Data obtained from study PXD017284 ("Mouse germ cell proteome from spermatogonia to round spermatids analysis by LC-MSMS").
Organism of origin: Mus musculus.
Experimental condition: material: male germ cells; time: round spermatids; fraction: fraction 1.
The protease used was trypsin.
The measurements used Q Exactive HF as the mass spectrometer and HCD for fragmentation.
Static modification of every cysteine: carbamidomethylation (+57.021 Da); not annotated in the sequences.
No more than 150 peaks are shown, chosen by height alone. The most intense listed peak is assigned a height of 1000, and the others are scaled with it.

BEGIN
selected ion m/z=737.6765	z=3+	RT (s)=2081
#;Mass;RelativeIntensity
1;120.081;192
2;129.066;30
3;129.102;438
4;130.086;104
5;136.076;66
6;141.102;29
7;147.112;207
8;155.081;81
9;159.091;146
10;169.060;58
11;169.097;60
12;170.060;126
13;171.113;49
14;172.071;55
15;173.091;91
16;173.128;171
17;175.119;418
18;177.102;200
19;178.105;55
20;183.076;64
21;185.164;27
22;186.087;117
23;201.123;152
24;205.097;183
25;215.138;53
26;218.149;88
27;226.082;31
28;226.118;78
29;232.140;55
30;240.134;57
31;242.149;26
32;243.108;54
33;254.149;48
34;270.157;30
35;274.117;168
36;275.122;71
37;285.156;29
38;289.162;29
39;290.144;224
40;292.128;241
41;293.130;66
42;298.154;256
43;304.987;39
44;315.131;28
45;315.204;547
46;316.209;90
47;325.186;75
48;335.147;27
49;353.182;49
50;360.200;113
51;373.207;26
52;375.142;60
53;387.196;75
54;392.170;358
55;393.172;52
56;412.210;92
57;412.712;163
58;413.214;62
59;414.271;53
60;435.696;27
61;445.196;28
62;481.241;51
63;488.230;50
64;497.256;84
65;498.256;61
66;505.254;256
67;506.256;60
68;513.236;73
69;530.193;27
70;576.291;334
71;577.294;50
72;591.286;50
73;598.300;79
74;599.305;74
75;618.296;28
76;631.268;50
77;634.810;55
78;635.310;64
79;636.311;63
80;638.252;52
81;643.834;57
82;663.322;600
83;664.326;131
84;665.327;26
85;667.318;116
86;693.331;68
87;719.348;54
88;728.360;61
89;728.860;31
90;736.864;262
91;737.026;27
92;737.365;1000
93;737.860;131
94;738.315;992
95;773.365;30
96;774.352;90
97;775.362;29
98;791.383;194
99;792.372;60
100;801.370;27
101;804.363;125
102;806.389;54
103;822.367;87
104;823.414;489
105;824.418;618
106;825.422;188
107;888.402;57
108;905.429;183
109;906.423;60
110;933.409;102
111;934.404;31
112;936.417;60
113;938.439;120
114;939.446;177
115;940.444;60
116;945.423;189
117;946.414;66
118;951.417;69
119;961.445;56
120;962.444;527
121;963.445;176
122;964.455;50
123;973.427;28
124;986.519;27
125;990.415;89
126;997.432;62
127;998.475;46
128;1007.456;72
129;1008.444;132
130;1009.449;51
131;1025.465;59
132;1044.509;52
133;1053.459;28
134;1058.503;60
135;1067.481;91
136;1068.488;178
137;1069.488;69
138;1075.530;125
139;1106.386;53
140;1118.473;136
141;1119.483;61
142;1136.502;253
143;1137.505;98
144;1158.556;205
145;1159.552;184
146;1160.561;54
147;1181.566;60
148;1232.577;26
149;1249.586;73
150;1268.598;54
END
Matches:
* EAGLQHGEEGQLGNQSALGCR, very high
Formula: C88H143N31O34S
Calculated monoisotopic mass: 2210.0134 Da
Error: -2.6 ppm
Protein match: Structure-specific endonuclease subunit SLX4 (Slx4, Q6P1D7)
Residues: 1014-1034
Neutral mass: 2210.008 Da
Residues the ladder does not order: E1-G7
Fragment ions: 175.119 y1; 335.147 y2; 392.170 y3; 505.254 y4; 576.291 y5; 663.322 y6; 791.383 y7; 905.429 y8; 962.444 y9; 1075.530 y10; 693.331 b7; 822.367 b8; 951.417 b9; 1008.444 b10; 1136.502 b11; 1249.586 b12; 375.142 y3-NH3; 488.230 y4-NH3; 773.365 y7-H2O; 774.352 y7-NH3; 888.402 y8-NH3; 945.423 y9-NH3; 1058.503 y10-NH3; 183.076 b2-H2O; 353.182 b4-H2O; 481.241 b5-H2O; 618.296 b6-H2O; 804.363 b8-H2O; 933.409 b9-H2O; 173.091 a2; 242.149 internal AGL; 285.156 internal LGN; 315.131 internal EGQ; 413.214 internal QLGN; 393.172 y3 iso1; 506.256 y4 iso1; 577.294 y5 iso1; 664.326 y6 iso1; 665.327 y6 iso2; 775.362 y7-NH3 iso1; 963.445 y9 iso1; 964.455 y9 iso2; 1009.449 b10 iso1; 1137.505 b11 iso1